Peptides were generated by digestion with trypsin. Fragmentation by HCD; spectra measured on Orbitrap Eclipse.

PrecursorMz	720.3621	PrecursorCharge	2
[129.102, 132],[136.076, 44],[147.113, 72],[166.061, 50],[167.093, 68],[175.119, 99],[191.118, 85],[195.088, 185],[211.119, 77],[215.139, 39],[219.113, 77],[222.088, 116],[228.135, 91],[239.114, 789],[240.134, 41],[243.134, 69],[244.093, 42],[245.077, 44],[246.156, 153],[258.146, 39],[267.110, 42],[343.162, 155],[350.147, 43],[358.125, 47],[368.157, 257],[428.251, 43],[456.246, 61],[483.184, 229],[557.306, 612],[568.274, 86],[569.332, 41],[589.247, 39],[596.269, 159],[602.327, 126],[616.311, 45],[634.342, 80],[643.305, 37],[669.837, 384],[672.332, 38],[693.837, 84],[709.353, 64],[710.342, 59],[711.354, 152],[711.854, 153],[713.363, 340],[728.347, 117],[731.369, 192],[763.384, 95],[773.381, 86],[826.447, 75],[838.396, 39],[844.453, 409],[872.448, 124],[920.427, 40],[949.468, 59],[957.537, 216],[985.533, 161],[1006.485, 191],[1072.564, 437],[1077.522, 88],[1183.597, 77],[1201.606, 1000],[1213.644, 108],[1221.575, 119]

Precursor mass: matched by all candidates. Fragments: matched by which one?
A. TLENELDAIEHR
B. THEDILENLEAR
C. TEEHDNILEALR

B. Totals of matched b and y ions: 3 for A, 15 for B and 2 for C.

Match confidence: 99%
Assigned peaks:
m/z 175.119: y1
m/z 211.119: a2
m/z 215.139: int. LE-CO
m/z 239.114: b2
m/z 243.134: int. LE
m/z 244.093: int. EN
m/z 245.077: int. ED
m/z 246.156: y2
m/z 267.110: int. HE
m/z 350.147: b3-H2O
m/z 368.157: b3
m/z 483.184: b4
m/z 568.274: a5
m/z 596.269: b5
m/z 602.327: y5
m/z 669.837: y11^2+
m/z 709.353: b6
m/z 711.354: p-H2O^2+
m/z 711.854: p-NH3^2+
m/z 713.363: y6-H2O
m/z 731.369: y6
m/z 826.447: y7-H2O
m/z 838.396: b7
m/z 844.453: y7
m/z 957.537: y8
m/z 1072.564: y9
m/z 1183.597: y10-H2O
m/z 1201.606: y10
Further peaks fit a co-eluting peptide: VQDILVTDPPTSR/2 at m/z 720.89, with b2 228.135, b3 343.162, b4 456.246, y5 557.306, b5 569.332, y6 672.332, y7 773.381, y8 872.448, y9 985.533, y11 1213.644